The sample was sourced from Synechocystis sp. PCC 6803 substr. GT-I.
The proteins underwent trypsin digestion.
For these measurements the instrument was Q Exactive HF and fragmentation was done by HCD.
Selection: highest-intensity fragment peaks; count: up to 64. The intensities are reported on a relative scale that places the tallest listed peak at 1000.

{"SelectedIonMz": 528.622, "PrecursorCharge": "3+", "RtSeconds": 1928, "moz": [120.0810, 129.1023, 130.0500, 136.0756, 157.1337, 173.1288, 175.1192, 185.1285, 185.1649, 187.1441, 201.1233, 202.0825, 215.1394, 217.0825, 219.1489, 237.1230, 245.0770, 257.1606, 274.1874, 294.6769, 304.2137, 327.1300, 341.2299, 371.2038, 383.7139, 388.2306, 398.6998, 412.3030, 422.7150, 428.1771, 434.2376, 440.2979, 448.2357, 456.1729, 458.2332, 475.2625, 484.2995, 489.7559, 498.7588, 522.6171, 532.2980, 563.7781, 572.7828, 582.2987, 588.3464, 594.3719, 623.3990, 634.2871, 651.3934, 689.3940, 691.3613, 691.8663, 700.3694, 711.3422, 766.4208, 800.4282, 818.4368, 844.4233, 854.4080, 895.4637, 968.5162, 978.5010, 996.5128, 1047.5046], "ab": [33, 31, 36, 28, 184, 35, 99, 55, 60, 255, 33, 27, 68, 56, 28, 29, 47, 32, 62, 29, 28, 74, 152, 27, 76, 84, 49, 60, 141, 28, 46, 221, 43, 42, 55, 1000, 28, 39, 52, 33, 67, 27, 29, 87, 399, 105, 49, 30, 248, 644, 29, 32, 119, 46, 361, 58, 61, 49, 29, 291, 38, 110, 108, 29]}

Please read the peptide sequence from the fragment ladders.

For the precursor at m/z 528.622 in charge state 3+, the neutral mass is 1582.844 Da.

y ions in order from the C-terminus, measured from water plus a proton (19.018):
y1 175.1192: +156.1014 = R
y2 274.1874: +99.0682 = V
y3 388.2306: +114.0432 = N
y4 475.2625: +87.0319 = S
y5 588.3464: +113.0839 = L/I
y6 689.3940: +101.0476 = T
y7 818.4368: +129.0428 = E
y? 1047.5046: +229.0678 = tentatively D + N, order unknown
Interval from the last y ion to the full peptide (MH+): 536.35 = an unresolved gap

b series, N-terminal end first, starting from the mass of a proton (1.007):
b2 185.1285: +184.1212 = tentatively A + L/I, order unknown
b3 341.2299: +156.1014 = R
b4 440.2979: +99.0680 = V
b6 594.3719: +154.0740 = tentatively G + P, order unknown
b7 651.3934: +57.0215 = G
b8 766.4208: +115.0274 = maybe D
b9 895.4637: +129.0429 = E
b10 996.5128: +101.0491 = T

The complement of y 1047.5046 lies 97.06 from b 440.2979: P
The complement of y 1047.5046 lies 57.02 from b 594.3719: G

What the steps support is (184.1212 Da)RVPGG(115.0274 Da)ETLSNVR; they leave the rest open. L is written for L/I.

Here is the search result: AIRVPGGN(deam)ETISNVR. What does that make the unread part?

AI weighs 184.121, for the gap of 184.1212.
N(deam) weighs 115.027, for the gap of 115.0274.
Peptide mass: 1582.843 Da (calculated).

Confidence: 99%
Fragment assignments: y4 475.2625, y6 689.3940, y5 588.3464, b8 766.4208, b9 895.4637, internal TI-CO 187.1441, b7 651.3934, b4 440.2979, a2 157.1337, b3 341.2299, y13^2+ 700.3694, b10-H2O 978.5010, b10 996.5128, b6 594.3719, y1 175.1192, y3 388.2306, b8^2+ 383.7139, internal PGGN(deam) 327.1300, internal TI 215.1394, y2 274.1874, y7 818.4368, a4 412.3030, y7-H2O 800.4282, internal N(deam)E-CO 217.0825, y4-NH3 458.2332, b2 185.1285, b10^2+ 498.7588, a7 623.3990, internal N(deam)E 245.0770, b9^2+ 448.2357, internal PGGN(deam)E 456.1729, b10-H2O^2+ 489.7559, a10 968.5162, internal IS-CO 173.1288, p-H2O^3+ 522.6171, internal IS 201.1233, y13-H2O^2+ isotope 691.8663, y2-NH3 257.1606, y5^2+ 294.6769, y13-H2O^2+ 691.3613, y11^2+ 572.7828, y10 1047.5046, y11-H2O^2+ 563.7781, y3-NH3 371.2038, internal SN 202.0825